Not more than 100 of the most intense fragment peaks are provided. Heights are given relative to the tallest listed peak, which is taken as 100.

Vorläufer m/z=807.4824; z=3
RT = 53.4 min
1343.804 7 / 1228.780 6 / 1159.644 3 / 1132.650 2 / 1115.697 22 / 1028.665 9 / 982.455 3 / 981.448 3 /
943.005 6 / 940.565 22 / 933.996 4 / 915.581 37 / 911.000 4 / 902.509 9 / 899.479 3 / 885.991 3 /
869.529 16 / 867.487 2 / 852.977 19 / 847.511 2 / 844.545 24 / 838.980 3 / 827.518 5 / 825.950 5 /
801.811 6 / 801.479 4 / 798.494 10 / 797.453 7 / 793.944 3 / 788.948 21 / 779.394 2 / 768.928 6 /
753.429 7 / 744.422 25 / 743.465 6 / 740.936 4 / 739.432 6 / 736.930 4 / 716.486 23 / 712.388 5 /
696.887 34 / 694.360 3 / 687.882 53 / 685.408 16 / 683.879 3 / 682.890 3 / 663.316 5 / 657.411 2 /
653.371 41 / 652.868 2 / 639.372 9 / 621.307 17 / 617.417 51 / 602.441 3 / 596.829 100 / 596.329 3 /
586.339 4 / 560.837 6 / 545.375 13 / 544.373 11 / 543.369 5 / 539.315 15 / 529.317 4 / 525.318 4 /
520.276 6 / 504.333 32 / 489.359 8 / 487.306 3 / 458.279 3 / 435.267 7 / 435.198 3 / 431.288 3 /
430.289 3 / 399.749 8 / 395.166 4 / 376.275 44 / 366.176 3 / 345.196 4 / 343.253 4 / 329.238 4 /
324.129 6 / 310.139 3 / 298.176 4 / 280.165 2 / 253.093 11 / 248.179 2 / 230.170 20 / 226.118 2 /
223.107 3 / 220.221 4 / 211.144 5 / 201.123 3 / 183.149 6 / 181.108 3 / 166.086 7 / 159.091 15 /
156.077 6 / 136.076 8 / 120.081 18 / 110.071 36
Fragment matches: 376.275 = y1 +K(+229.16); 504.333 = y2 +Q; 617.417 = y3 +I; 716.486 = y4 +V; 844.545 = y5 +Q; 915.581 = y6 +A; 1028.665 = y7 +I; 1115.697 = y8 +S; 1228.780 = y9 +I; 1343.804 = y10 +D; 740.936 = y11^2 +H; 345.196 = b1 +(+229.16)-D; 458.279 = b2 +I; 529.317 = b3 +A; 586.339 = b4 +G; 685.408 = b5 +V; 798.494 = b6 +L; 869.529 = b7 +A; 940.565 = b8 +A; 539.315 = b9^2 +H; 596.829 = b10^2 +D; 653.371 = b11^2 +I; 696.887 = b12^2 +S; 753.429 = b13^2 +I; 788.948 = b14^2 +A; 852.977 = b15^2 +Q; 902.509 = b16^2 +V; 487.306 = y2-17; 827.518 = y5-17; 687.882 = b12-18^2; 744.422 = b13-18^2; 430.289 = a2; 657.411 = a5; 801.479 = precursor-18^3; 801.811 = precursor-17^3; 201.123 = int(IS); 253.093 = int(HD); 324.129 = int(AHD); 366.176 = int(HDI); 395.166 = int(AAHD); 110.071 = immonium H; 230.170 = intact tag
Interpretation: (+229.16)-DIAGVLAAHDISIAQVIQK(+229.16)
Certainty: very strong
Theoretical neutral mass: 2419.4204 Da
Matched intensity: 72%
Bond coverage: 18 of 18
Stretches of unproven order: none

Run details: Sample source (organism): Oceanidesulfovibrio marinus. Conditions of this sample: run type: fraction series; strain: CS1; material: cells. Digested with trypsin. Spectra from Q Exactive Plus, fragmentation method HCD.